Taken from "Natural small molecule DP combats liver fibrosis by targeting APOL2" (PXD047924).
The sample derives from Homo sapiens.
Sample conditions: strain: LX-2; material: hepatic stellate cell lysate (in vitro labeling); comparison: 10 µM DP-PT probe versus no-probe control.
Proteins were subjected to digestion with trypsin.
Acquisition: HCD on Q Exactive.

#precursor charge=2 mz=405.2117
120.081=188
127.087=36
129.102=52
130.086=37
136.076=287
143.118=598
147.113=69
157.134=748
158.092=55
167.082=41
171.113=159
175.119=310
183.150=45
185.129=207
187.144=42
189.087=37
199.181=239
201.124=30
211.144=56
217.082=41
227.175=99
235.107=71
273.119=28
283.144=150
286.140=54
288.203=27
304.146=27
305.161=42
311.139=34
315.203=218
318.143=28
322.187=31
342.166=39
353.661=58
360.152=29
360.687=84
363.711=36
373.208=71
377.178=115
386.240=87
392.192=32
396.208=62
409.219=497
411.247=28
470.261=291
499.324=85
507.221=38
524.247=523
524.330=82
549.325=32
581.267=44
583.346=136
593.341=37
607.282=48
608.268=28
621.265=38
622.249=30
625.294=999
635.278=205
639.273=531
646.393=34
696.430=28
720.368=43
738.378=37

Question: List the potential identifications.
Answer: ALTDSFR
Confidence: 0.99

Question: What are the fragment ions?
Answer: {"120.081": "F immonium", "157.134": "a2", "158.092": "y1-NH3", "175.119": "y1", "185.129": "b2", "189.087": "internal-TD-CO", "217.082": "internal-TD", "235.107": "internal-SF", "304.146": "y5-H2O++", "305.161": "y2-NH3", "322.187": "y2", "360.687": "y6-H2O++", "392.192": "y3-NH3", "396.208": "precursor-H2O++", "409.219": "y3", "507.221": "y4-NH3", "524.247": "y4", "607.282": "y5-H2O", "608.268": "y5-NH3", "625.294": "y5", "720.368": "y6-H2O", "738.378": "y6"}

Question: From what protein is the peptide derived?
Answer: Sorcin (SRI, P30626), residues 168 to 174.

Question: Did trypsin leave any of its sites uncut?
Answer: No site was missed.

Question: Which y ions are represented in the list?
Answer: y1, y2, y3, y4, y5 and y6.

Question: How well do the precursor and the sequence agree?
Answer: Calculated m/z: 405.2112; error: +1.1 ppm.